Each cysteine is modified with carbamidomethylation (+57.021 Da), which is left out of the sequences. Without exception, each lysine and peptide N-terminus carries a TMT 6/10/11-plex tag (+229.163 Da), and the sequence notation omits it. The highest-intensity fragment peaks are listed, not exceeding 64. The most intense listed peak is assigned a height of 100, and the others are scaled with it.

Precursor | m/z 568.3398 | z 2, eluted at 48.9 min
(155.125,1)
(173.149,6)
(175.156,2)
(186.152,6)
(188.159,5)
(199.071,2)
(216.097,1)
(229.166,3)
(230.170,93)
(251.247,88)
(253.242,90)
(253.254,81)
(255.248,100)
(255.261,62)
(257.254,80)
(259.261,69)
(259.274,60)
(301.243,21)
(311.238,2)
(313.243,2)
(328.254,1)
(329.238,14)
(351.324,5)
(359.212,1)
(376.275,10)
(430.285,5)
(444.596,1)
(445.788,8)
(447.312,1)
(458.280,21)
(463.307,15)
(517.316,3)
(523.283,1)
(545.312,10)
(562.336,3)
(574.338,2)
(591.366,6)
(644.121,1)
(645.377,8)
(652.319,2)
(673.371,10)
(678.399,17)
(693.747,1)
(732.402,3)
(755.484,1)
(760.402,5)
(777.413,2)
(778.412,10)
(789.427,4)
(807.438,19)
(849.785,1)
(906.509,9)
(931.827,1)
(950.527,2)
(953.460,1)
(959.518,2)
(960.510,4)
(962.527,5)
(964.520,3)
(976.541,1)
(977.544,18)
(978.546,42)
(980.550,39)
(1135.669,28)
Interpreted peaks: none
Putative peptide: none found
Neutral mass: 1134.665 Da

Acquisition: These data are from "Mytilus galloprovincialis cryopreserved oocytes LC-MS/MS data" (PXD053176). Source species: Mytilus galloprovincialis. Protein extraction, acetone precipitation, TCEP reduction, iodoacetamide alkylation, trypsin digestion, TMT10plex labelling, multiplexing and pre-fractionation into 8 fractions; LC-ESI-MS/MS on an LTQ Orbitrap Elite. Sample conditions: material: oocytes; multiplexed conditions: seawater control, DMSO 1.5 M, ethylene glycol 1.5 M, each cryoprotectant with flash freezing or monitored slow freezing; fraction: 3. Proteolytic enzyme: trypsin. Data acquired on LTQ Orbitrap Elite.